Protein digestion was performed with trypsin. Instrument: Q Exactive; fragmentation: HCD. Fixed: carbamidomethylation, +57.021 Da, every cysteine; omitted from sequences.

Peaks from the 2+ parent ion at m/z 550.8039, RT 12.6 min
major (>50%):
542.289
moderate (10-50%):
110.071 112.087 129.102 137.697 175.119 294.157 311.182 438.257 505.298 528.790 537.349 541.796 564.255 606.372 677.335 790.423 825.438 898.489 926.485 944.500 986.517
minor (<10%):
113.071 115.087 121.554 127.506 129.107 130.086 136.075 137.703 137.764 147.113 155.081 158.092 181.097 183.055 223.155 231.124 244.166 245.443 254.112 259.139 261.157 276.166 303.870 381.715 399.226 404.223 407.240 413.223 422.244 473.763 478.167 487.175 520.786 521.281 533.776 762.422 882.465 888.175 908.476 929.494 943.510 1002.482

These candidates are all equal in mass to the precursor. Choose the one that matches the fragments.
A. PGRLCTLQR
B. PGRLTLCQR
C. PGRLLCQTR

C

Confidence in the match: 0.99
Matched peaks:
542.289: precursor-NH3(2+)
790.423: y6
175.119: y1
541.796: precursor-H2O(2+)
986.517: y8-NH3
677.335: y5
294.157: b3-NH3
311.182: b3
564.255: y4
926.485: b8
537.349: b5
825.438: b7
898.489: a8
112.087: imm(R-NH3)
929.494: y7-NH3
407.240: b4-NH3
155.081: b2
413.223: b7(2+)
276.166: y2
158.092: y1-NH3
259.139: y2-NH3
473.763: y7(2+)
908.476: b8-H2O
404.223: y3